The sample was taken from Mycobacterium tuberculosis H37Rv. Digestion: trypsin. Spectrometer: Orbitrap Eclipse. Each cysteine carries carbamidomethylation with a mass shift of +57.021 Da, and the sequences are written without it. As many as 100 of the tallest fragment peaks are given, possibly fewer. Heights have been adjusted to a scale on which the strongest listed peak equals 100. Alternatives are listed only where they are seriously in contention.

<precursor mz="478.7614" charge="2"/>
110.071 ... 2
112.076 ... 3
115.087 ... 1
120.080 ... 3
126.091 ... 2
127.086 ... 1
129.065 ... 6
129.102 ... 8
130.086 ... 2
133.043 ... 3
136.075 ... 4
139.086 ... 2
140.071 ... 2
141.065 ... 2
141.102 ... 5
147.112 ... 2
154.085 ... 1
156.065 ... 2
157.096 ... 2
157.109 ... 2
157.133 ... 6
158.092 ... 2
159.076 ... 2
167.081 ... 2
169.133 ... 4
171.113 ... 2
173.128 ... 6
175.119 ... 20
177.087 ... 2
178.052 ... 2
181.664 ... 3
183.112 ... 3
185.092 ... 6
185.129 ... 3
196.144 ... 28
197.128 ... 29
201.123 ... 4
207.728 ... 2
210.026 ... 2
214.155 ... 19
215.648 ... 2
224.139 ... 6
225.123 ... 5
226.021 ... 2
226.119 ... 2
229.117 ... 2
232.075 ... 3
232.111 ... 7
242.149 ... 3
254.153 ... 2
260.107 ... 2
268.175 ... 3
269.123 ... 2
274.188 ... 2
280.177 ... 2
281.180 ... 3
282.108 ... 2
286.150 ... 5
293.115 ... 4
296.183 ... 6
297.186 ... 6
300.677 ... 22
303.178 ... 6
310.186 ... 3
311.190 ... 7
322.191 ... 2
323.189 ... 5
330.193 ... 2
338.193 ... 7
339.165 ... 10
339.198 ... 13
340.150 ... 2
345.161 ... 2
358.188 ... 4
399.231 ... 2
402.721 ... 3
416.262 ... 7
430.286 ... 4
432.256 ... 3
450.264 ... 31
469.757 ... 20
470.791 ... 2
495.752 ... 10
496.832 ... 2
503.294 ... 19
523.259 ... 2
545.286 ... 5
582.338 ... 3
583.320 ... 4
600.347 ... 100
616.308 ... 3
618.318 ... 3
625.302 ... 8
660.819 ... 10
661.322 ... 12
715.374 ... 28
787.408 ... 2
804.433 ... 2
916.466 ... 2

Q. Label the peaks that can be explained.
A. y1 +R at 175.119, y4 +GVT at 432.256, y6 +GE at 618.318, y7 +P at 715.374, y7++ at 358.188, b2 +QL at 242.149, b3 +P at 339.198, y1-H2O at 157.109, y1-NH3 at 158.092, b2-H2O at 224.139, b2-NH3 at 225.123, a2 at 214.155, precursor-H2O++ at 469.757

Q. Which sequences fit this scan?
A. QLPGEGVTR (prob. 95%)

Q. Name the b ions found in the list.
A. b2 and b3.